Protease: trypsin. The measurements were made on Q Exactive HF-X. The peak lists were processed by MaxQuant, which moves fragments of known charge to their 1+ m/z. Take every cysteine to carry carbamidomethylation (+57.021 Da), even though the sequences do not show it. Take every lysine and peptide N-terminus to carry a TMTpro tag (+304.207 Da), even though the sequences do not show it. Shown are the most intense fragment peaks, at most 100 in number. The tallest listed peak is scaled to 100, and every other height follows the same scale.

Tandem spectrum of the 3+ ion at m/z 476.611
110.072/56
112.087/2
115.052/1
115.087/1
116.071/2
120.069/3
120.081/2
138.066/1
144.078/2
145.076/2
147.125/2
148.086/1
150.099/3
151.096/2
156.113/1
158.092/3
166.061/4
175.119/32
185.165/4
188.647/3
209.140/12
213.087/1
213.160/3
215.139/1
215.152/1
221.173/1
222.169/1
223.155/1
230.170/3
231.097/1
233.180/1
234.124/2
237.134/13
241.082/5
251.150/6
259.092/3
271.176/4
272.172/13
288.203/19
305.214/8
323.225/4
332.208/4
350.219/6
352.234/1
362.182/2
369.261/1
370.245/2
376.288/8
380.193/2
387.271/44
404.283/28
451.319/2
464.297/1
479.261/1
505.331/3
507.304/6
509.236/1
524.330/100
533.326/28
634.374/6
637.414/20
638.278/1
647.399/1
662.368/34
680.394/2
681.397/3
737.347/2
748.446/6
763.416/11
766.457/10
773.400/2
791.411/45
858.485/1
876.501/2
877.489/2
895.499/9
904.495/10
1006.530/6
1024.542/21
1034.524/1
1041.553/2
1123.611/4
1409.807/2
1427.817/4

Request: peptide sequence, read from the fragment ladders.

For the precursor at m/z 476.611 in charge state 3+, the neutral mass is 1426.811 Da.

The y series goes from the C-terminus, and its starting value is water plus a proton (19.018):
y1 175.119: +156.101 = R
y2 288.203: +113.084 = L/I
y3 387.271: +99.068 = V
y4 524.330: +137.059 = H
y5 637.414: +113.084 = L/I
y6 766.457: +129.043 = E
y7 895.499: +129.042 = E
y8 1024.542: +129.043 = E
Last y -> MH+ (whole peptide): 403.28 = V with the terminal +304.21

b series, N-terminal residue first, counted from a proton (1.007):
b1 404.283: +403.276 = V with the terminal +304.21
b2 533.326: +129.043 = E
b3 662.368: +129.042 = E
b4 791.411: +129.043 = E
b5 904.495: +113.084 = L/I
b6 1041.553: +137.058 = H
Beyond the last b ion, up to the whole peptide (MH+, less water): 368.25 = an unresolved gap

Result: VEEEIHVIR, 1426.810 Da (calculated). Note that the steps do not separate L from I.

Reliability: almost certain
Annotated peaks:
  524.330 y4
  110.072 imm H
  791.411 b4
  387.271 y3
  662.368 b3
  175.119 y1
  533.326 b2
  404.283 b1
  1024.542 y8
  637.414 y5
  288.203 y2
  237.134 HV internal
  209.140 HV-CO internal
  763.416 a4
  766.457 y6
  904.495 b5
  895.499 y7
  376.288 a1
  305.214 tag ion
  1006.530 y8-H2O
  634.374 a3
  251.150 IH internal
  507.304 y4-NH3
  350.219 IHV internal
  748.446 y6-H2O
  241.082 EE-H2O internal
  1427.817 prec
  185.165 VI-CO internal
  271.176 y2-NH3
  259.092 EE internal
  158.092 y1-NH3
  505.331 a2
  213.160 VI internal
  876.501 a5
  370.245 y3-NH3
  877.489 y7-H2O
  1041.553 b6
  112.087 imm R-NH3
  362.182 EIH-H2O internal
  380.193 EIH internal
  773.400 b4-H2O
  223.155 IH-CO internal
  231.097 EE-CO internal
  509.236 EEIH internal
  369.261 y3-H2O
  479.261 EIHV internal